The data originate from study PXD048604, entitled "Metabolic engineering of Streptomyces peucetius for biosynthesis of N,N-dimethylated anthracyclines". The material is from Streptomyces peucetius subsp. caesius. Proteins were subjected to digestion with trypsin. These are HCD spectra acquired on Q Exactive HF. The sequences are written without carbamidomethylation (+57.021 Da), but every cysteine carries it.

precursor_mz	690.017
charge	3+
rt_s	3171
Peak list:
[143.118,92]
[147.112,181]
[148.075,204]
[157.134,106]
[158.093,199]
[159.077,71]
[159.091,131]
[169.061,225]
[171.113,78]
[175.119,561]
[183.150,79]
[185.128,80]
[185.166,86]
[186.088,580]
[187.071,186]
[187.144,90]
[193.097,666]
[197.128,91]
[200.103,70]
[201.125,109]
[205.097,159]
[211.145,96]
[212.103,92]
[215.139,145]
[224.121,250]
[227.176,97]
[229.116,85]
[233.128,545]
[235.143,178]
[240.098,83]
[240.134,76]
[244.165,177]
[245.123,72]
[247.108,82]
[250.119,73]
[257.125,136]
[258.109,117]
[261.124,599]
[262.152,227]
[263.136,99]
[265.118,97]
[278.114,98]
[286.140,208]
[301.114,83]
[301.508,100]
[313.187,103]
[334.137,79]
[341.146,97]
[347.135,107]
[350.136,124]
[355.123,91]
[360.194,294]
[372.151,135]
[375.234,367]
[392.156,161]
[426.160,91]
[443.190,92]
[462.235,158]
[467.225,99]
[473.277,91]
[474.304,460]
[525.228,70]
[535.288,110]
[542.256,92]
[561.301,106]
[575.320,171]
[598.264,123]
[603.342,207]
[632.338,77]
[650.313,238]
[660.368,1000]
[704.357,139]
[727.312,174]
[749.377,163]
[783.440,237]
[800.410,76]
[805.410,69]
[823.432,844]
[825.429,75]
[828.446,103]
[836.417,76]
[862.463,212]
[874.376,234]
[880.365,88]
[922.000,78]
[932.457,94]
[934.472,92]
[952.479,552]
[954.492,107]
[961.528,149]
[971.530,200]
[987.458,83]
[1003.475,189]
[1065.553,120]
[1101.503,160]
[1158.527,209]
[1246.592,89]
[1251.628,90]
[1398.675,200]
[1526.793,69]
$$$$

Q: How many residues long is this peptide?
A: 19 residues in total.

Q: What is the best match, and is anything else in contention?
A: ANADAVKFDALEYGEVLSR, 99%

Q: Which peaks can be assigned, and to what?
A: y1 (175.119); y2 (262.152); y3 (375.234); y4 (474.304); y5 (603.342); y6 (660.368); y7 (823.432); y8 (952.479); y9 (1065.553); y11 (1251.628); y12 (1398.675); y13 (1526.793); b2 (186.088); b3 (257.125); b4 (372.151); b5 (443.190); b6 (542.256); b9 (932.457); b10 (1003.475); y2-NH3 (245.123); y7-H2O (805.410); y8-H2O (934.472); b2-NH3 (169.061); b3-NH3 (240.098); b4-NH3 (355.123); b5-NH3 (426.160); b6-NH3 (525.228); b8-NH3 (800.410); a2 (158.093); int. AV-CO (143.118); int. AL-CO (157.134); int. AD-CO (159.077); int. AV (171.113); int. AL (185.128); int. AD (187.071); int. LS (201.125); int. EV (229.116); int. ADA (258.109); int. DAV (286.140); int. NAD (301.114); int. FDA (334.137); int. EYG (350.136); int. KFDA (462.235)

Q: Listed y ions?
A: y1, y2, y3, y4, y5, y6, y7, y8, y9, y11, y12 and y13.

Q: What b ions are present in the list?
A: b2, b3, b4, b5, b6, b9 and b10.

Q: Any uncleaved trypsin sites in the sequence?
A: Yes; the enzyme missed 1, after K7.